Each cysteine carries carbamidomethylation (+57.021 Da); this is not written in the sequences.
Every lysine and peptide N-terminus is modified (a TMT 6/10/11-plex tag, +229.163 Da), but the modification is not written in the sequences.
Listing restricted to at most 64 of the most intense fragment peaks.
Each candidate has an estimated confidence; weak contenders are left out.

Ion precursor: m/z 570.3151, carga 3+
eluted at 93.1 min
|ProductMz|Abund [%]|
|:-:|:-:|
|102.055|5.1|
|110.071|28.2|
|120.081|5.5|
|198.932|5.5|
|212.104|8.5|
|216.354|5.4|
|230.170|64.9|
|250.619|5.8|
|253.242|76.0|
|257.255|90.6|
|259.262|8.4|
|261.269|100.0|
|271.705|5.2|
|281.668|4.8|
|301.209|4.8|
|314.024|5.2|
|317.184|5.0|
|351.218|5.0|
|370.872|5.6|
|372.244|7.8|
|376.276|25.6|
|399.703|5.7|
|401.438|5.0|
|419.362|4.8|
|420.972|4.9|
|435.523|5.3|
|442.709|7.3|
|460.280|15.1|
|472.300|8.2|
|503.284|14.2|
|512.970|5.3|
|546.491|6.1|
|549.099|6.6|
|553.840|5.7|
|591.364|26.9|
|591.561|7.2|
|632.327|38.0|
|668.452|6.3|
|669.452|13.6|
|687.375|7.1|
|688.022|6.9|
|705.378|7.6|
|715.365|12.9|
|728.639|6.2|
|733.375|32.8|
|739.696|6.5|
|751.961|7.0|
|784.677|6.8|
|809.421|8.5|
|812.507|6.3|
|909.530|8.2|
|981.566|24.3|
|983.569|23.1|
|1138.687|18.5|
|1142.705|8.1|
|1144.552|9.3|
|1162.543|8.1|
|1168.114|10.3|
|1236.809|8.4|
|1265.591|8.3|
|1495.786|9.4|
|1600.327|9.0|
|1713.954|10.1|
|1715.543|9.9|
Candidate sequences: {"AAMETINSASQK": "50%", "AAMETLNSASQK": "50%"}
I/L variants: identical fragment masses.
Observed mass: 1707.923 Da
Fragment matches (top candidate): 376.276 = y1 | 591.364 = y3 | 301.209 = b1 | 372.244 = b2 | 503.284 = b3 | 632.327 = b4 | 733.375 = b5 | 715.365 = b5-H2O | 705.378 = a5 | 102.055 = E immonium | 230.170 = whole tag

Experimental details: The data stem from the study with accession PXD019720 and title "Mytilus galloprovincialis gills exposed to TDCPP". This one is from Mytilus galloprovincialis. Proteins were subjected to digestion with trypsin. Instrument for these spectra: LTQ Orbitrap Elite.